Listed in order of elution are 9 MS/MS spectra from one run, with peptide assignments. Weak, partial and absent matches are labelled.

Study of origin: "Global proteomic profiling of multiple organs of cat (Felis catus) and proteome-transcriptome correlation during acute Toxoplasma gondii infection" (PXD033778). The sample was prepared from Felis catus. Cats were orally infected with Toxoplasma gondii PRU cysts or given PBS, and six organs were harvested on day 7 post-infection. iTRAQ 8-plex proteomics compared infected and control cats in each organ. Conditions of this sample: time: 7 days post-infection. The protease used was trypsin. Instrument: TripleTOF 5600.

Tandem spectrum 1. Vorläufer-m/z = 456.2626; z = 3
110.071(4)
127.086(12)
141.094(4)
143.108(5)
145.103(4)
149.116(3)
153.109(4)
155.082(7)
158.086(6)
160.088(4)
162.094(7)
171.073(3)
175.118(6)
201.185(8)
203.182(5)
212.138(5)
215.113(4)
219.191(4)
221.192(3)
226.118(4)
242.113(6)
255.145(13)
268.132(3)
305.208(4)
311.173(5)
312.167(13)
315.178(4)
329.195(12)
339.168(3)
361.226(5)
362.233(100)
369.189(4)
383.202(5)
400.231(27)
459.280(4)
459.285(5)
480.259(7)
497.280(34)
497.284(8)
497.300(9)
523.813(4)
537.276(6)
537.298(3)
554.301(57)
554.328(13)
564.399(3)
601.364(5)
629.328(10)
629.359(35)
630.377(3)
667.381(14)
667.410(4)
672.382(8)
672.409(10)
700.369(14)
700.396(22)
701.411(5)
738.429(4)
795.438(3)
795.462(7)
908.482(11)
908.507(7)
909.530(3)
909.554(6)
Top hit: unknown

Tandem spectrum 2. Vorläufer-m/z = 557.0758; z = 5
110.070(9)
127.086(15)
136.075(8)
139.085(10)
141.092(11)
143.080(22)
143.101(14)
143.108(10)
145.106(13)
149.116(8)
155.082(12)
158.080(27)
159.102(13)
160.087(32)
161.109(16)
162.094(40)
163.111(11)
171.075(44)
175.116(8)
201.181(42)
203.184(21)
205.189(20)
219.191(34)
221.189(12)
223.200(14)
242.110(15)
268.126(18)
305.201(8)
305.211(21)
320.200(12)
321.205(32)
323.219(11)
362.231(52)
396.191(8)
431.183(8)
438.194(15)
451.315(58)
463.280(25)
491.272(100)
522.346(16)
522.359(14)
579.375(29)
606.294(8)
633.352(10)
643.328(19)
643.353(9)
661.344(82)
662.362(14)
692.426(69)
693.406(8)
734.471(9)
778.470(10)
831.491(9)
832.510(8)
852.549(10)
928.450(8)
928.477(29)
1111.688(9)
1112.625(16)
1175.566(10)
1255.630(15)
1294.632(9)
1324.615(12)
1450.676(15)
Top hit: no confident match

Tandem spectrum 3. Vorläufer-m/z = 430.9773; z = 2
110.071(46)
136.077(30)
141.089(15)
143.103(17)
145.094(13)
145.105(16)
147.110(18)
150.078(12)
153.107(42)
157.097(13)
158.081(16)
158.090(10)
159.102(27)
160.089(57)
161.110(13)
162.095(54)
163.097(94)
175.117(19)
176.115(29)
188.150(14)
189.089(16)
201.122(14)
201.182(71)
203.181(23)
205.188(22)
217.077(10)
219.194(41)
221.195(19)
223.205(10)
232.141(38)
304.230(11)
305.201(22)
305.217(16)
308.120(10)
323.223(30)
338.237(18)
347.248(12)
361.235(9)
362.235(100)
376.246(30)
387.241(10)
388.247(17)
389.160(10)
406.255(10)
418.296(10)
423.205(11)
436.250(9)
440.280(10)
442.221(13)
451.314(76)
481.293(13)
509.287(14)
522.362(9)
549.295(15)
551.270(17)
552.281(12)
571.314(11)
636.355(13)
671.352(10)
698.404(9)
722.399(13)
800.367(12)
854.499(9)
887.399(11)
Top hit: unknown

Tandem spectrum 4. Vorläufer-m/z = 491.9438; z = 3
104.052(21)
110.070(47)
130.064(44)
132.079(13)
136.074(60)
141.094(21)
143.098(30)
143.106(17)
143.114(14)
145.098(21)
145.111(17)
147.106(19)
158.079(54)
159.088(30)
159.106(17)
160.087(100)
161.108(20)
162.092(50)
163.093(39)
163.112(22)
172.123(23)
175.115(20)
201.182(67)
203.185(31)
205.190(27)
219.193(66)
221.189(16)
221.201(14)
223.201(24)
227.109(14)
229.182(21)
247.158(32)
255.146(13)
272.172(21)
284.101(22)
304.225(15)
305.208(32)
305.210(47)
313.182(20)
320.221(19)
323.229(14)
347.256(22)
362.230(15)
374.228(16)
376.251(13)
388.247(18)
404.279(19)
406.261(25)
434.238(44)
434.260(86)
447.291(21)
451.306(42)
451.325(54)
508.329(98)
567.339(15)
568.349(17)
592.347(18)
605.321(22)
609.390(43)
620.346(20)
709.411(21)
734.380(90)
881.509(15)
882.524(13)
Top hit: [iTRAQ8plex]-EWNMTGK[iTRAQ8plex] (very weak)
Peak identities: y1+ = 451.325 | y3+ = 609.390 | b1+ = 434.260 | b2+ = 620.346 | b3+ = 734.380 | a1+ = 406.261 | a2+ = 592.347 | Imm-M = 104.052

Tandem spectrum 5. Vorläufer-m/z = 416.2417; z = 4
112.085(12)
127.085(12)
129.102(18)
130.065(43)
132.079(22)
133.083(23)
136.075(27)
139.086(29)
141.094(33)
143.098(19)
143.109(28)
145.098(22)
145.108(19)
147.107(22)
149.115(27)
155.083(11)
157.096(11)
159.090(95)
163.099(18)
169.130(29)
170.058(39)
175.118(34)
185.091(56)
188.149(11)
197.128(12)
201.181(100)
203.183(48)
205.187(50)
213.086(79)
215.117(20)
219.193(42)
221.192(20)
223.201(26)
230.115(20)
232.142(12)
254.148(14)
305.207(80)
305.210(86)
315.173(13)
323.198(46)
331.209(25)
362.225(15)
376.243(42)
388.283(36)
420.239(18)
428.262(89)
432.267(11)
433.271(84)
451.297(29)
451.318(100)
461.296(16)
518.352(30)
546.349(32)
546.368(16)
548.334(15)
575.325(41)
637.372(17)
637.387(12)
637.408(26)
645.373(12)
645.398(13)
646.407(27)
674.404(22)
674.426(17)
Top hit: no confident match

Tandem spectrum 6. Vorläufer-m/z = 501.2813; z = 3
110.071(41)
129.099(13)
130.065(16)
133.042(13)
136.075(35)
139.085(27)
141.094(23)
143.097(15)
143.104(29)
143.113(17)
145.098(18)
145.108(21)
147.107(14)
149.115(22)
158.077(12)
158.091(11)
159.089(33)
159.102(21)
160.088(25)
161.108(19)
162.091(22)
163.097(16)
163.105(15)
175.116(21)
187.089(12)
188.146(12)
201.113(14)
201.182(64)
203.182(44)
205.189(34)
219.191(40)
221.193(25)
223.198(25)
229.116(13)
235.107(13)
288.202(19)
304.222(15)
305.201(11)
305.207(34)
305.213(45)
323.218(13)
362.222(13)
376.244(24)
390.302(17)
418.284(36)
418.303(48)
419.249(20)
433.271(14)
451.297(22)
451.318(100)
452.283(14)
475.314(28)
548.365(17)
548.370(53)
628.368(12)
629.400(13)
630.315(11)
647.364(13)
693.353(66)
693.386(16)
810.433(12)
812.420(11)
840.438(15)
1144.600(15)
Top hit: [iTRAQ8plex]-LC[Carbamidomethyl]DFNPK[iTRAQ8plex] (strong)
Modified residues: an iTRAQ 8-plex tag on the N-terminus, carbamidomethylation on C2 and an iTRAQ 8-plex tag on K7; Elemental formula: C53[13C]14H108N16[15N]2O18S
Peak identities: y1+ = 451.318 | y2+ = 548.370 | b3+ = 693.353 | a1+ = 390.302 | Imm-C(cam) = 133.042 | cleaved tag = 305.213

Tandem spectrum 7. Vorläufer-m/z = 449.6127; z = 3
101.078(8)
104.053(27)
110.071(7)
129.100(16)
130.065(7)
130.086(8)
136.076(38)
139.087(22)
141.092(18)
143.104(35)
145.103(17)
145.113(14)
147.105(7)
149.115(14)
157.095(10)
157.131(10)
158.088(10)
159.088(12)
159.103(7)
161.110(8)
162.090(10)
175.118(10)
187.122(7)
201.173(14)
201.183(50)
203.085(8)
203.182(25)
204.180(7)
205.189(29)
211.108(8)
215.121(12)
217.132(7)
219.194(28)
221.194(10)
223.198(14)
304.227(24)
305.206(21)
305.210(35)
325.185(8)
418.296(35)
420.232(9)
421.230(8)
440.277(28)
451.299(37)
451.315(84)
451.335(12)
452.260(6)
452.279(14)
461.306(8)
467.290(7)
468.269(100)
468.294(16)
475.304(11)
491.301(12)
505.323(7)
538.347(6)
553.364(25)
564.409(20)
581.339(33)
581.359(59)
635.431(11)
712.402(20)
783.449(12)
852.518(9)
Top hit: no confident match

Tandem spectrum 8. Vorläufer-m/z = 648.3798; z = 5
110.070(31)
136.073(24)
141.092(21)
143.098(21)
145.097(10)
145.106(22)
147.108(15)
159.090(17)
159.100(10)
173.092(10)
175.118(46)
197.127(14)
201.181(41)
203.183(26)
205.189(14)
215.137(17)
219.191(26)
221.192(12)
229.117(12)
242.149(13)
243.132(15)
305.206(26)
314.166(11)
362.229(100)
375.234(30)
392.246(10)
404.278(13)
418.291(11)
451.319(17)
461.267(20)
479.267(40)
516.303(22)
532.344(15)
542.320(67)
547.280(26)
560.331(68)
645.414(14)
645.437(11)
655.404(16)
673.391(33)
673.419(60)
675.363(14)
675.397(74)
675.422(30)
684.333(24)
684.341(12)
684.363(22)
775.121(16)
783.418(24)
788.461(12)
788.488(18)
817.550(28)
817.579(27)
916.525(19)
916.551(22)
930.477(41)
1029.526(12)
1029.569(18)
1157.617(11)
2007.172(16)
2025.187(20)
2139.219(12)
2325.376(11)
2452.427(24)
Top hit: none found
Several fragments fit a peptide of similar m/z: [iTRAQ8plex]-SSPVLQVFVHGDSLR [z=3] - y1+ = 175.118 | y3+ = 375.234 | y5+ = 547.280 | b4+ = 675.397 | y6+ = 684.341 | y8+ = 930.477

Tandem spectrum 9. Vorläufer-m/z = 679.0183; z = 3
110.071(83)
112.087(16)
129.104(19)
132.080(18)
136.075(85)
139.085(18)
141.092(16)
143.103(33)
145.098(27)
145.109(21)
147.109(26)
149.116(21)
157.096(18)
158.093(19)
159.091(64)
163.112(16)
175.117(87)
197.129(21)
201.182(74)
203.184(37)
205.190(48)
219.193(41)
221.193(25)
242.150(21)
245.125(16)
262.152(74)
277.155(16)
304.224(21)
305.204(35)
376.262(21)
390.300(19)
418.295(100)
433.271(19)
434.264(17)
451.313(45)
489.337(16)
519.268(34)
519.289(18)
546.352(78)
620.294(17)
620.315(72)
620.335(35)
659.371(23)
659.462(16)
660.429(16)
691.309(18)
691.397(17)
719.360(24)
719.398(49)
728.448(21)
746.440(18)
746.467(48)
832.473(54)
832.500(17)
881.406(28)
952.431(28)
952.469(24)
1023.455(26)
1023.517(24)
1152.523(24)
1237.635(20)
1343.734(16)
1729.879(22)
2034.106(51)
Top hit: unassigned